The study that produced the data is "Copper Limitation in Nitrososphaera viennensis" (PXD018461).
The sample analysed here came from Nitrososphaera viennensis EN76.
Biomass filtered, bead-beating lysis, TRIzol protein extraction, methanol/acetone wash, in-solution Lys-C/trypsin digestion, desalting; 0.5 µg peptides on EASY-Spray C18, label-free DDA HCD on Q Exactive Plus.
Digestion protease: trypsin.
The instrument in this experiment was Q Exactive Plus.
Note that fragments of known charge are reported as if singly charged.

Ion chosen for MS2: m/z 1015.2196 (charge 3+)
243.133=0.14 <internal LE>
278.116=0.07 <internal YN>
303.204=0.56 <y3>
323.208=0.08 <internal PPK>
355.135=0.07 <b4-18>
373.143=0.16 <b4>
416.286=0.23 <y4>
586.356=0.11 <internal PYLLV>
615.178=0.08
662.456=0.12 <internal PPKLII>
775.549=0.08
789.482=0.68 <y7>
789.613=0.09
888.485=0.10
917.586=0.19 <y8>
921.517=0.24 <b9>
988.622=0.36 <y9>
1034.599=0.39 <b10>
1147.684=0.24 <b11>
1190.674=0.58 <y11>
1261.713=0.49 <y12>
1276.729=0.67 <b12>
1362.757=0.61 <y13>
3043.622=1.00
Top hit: GSNNPPKLIILEYNGATASDAKPYLLVGK
Confidence: 90%
PTMs: none
Molecular formula: C138H223N35O42
Theoretical neutral mass: 3042.6390 Da
Mass error: -0.7 ppm
Matched intensity: 82%
Bond coverage: 13 of 28
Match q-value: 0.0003
Protein match: Probable cytosol aminopeptidase (pepA, A0A060HHF3)
Stretches of unproven order: G1-N4, P5-I9, Y13-A16, S19-D20, P23-L25, V27-K29